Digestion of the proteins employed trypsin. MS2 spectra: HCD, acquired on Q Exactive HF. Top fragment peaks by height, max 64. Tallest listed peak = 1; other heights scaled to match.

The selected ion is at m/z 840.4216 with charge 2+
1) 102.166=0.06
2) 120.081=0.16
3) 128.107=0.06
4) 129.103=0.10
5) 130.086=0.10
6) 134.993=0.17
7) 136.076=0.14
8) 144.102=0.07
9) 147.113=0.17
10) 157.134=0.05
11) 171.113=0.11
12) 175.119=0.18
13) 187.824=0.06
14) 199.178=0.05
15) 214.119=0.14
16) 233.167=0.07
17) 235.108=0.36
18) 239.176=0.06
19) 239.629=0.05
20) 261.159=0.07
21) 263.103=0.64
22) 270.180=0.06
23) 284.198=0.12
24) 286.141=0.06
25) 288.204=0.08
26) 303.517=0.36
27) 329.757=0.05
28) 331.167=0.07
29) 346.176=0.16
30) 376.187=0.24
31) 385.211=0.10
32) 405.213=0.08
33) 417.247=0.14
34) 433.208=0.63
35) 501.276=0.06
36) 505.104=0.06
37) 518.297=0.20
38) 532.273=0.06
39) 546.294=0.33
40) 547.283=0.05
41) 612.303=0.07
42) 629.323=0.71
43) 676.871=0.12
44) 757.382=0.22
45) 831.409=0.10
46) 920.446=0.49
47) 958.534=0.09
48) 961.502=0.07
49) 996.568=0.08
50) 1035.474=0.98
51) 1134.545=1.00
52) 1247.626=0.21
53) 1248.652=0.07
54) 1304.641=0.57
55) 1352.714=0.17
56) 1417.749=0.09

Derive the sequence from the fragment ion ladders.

A precursor at m/z 840.4216 with charge 2+ means a neutral mass of 1678.829 Da.

Reading from the C-terminal end, the y series starts at water plus a proton (19.018):
y1 175.119: +156.101 = R
y2 288.204: +113.085 = L/I
y3 417.247: +129.043 = E
y4 532.273: +115.026 = D
y5 629.323: +97.050 = P
y6 757.382: +128.059 = Q
y7 920.446: +163.064 = Y
y8 1035.474: +115.028 = D
y9 1134.545: +99.071 = V
y10 1247.626: +113.081 = L/I
y11 1304.641: +57.015 = G
The last y ion falls 375.19 short of MH+, which corresponds to a gap, not read here

For the b series, read from the N-terminus and start from a proton (1.007):
b2 263.103: +262.096 = maybe D + F, or M + M; order not shown
b3 376.187: +113.084 = L/I
b4 433.208: +57.021 = G
b5 546.294: +113.086 = L/I

These steps get as far as [gap 262.096]LGLVDYQPDELR, leaving the gaps open. L = Leu or Ile.

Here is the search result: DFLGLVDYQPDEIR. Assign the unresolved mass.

DF weighs 262.095, for the gap of 262.096.
Total: 1678.820 Da calculated, 1678.829 Da from the precursor.

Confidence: confident, 99%
Assignments:
  120.081 immonium F
  136.076 immonium Y
  171.113 internal LG
  175.119 y1
  233.167 internal FL-CO
  235.108 a2
  261.159 internal FL
  263.103 b2
  270.180 internal GLV
  284.198 internal LGL
  288.204 y2
  376.187 b3
  385.211 internal GLVD
  405.213 a4
  417.247 y3
  433.208 b4
  518.297 a5
  532.273 y4
  546.294 b5
  612.303 y5-NH3
  629.323 y5
  757.382 y6
  831.409 p-H2O++
  920.446 y7
  1035.474 y8
  1134.545 y9
  1247.626 y10
  1304.641 y11